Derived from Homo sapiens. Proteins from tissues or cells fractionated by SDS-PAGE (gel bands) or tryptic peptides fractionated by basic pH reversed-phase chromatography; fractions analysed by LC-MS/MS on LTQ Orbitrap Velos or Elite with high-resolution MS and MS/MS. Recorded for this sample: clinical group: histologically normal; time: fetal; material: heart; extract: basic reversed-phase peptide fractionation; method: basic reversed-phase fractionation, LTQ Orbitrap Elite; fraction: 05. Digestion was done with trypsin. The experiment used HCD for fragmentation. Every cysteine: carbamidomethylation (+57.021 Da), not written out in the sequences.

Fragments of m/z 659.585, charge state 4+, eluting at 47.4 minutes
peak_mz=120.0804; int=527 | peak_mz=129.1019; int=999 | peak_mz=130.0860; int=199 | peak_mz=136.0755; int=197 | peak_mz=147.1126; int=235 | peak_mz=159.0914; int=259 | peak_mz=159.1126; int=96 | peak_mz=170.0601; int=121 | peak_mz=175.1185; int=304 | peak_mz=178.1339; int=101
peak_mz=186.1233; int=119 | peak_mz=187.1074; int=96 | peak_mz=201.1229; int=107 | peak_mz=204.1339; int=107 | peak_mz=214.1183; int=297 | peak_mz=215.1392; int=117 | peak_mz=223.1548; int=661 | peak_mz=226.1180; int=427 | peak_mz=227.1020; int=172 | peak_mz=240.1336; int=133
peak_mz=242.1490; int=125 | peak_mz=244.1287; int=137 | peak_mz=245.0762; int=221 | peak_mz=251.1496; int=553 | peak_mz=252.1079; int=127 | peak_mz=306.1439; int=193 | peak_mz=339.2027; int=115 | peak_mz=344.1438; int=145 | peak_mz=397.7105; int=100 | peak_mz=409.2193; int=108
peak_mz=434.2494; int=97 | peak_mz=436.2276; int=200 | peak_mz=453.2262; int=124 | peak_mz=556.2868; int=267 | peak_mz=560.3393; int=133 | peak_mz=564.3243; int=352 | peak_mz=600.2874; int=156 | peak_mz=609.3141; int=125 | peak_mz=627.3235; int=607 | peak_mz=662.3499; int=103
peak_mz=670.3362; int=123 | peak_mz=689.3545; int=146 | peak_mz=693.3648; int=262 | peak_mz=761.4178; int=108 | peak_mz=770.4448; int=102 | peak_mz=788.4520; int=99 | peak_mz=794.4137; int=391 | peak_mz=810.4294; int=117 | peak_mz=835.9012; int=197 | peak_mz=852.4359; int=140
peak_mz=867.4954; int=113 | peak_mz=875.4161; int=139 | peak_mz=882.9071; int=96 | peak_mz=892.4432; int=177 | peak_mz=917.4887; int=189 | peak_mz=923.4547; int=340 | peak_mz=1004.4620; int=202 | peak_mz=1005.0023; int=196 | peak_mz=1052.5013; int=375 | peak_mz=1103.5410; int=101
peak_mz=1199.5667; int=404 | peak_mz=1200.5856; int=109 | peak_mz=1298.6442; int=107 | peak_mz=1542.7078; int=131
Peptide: HLTGFAPQIKDEVFEETEKNFR (prob. 0.99)
Modifications: none
Calculated monoisotopic mass: 2634.3078 Da
Explained intensity: 62%
Precursor neutral mass: 2634.311 Da
Peak assignments: 120.0804 imm F; 175.1185 y1; 215.1392 int. LT; 223.1548 a2; 226.1180 int. PQ; 242.1490 int. QI; 244.1287 int. KD; 245.0762 int. DE; 251.1496 b2; 306.1439 int. TGF; 339.2027 int. PQI; 344.1438 int. DEV; 397.7105 y6^2; 409.2193 b4; 436.2276 y3; 453.2262 y7-H2O^2; 556.2868 b5; 564.3243 y4; 600.2874 y9^2; 609.3141 b6-H2O; 627.3235 b6; 670.3362 y16^3; 693.3648 y5; 794.4137 y6; 835.9012 y13^2; 852.4359 b8; 892.4432 y14^2; 923.4547 y7; 1005.0023 y16^2; 1052.5013 y8; 1199.5667 y9; 1298.6442 y10; 1542.7078 y12